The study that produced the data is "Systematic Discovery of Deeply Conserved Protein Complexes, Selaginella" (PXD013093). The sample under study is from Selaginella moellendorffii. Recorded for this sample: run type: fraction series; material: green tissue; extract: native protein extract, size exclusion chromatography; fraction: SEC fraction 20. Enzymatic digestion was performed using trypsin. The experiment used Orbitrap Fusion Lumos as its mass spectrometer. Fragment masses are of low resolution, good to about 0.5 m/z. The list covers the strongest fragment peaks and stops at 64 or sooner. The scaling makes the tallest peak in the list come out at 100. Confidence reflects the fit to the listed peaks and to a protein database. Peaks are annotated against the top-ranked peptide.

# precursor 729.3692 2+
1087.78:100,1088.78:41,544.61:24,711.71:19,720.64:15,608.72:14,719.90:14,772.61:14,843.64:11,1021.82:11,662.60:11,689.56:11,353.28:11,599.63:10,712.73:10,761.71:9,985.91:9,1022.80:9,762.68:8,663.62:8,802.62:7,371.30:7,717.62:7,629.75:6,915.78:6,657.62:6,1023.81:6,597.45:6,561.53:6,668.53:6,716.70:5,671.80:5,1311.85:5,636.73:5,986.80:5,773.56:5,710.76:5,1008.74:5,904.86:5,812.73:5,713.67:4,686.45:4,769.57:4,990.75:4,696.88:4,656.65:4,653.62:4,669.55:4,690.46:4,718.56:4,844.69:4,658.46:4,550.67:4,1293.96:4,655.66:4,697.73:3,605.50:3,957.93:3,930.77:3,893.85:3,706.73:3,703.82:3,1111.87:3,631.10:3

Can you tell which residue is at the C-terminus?
K, lysine.

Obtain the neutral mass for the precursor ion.
Mass (neutral) 1456.724 Da, computed as (m/z − 1.00728) × 2.

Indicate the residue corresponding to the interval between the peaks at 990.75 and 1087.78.
It works out to 97.03, which fits proline (P) (residue mass 97.05).

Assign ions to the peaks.
1087.78: y(9), 1088.78: y(9) 13C, 544.61: y(9)^2, 720.64: p-H2O^2, 608.72: y(10)^2, 772.61: y(6), 843.64: y(7), 353.28: b(3)-H2O, 599.63: y(10)-H2O^2, 371.30: b(3), 657.62: y(5), 597.45: b(5)-H2O, 668.53: b(6)-H2O, 686.45: b(6), 990.75: y(8), 844.69: y(7) 13C

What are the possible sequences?
* ELQPFADFTYVK | 99%